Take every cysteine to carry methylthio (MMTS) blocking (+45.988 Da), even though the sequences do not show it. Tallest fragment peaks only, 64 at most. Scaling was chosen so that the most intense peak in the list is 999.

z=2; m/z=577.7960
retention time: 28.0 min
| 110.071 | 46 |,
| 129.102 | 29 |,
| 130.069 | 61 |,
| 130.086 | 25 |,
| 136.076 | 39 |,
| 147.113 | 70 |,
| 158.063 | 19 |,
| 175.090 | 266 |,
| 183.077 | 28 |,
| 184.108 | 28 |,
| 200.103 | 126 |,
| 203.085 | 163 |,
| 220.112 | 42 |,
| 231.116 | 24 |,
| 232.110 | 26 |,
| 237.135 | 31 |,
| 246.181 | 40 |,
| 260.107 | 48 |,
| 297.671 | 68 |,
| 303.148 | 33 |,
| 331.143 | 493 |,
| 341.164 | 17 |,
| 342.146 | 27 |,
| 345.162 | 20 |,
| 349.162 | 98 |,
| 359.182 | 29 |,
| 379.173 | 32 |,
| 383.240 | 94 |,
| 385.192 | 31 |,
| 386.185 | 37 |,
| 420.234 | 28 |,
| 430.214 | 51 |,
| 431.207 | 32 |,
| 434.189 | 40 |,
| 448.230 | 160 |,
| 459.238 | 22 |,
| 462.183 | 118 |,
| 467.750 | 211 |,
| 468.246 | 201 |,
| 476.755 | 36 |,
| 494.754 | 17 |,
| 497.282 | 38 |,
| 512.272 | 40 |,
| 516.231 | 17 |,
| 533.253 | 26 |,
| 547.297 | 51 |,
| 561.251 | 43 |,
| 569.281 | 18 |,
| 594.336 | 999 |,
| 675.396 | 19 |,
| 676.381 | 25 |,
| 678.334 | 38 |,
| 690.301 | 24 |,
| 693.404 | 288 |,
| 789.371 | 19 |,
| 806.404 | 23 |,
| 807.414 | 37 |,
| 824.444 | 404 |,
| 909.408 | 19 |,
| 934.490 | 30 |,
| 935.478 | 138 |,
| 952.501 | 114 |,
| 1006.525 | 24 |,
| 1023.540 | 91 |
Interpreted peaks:
147.113	y_1
246.181	y_2
383.240	y_3
497.282	y_4
594.336	y_5
297.671	y_5++
693.404	y_6
824.444	y_7
952.501	y_8
476.755	y_8++
1023.540	y_9
512.272	y_9++
203.085	b_2
331.143	b_3
462.183	b_4
561.251	b_5
909.408	b_8
129.102	y_1-H2O
130.086	y_1-NH3
676.381	y_6-NH3
807.414	y_7-NH3
935.478	y_8-NH3
468.246	y_8-NH3++
175.090	a_2
303.148	a_3
434.189	a_4
533.253	a_5
569.281	p-NH3++
200.103	AQ internal
231.116	MV internal
232.110	QM-CO internal
237.135	HV internal
260.107	QM internal
349.162	PNH internal
430.214	AQMV internal
448.230	VPNH internal
110.071	imm H
Candidates:
1. MAQMVPNHVK	99%
Modified residues: none
Molecular formula: C49H83N15O13S2
Calculated mass: 1153.5736 Da
Matched intensity: 83%
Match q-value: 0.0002
Protein match: Epoxide hydrolase 1 (Ephx1, P07687)
Protein positions: 235-244
Neutral mass: 1153.577 Da

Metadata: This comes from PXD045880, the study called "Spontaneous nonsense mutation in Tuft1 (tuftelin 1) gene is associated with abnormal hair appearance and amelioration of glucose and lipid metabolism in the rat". organism=Rattus norvegicus. Digestion enzyme: trypsin. MS2 spectra: HCD, acquired on Orbitrap Exploris 480.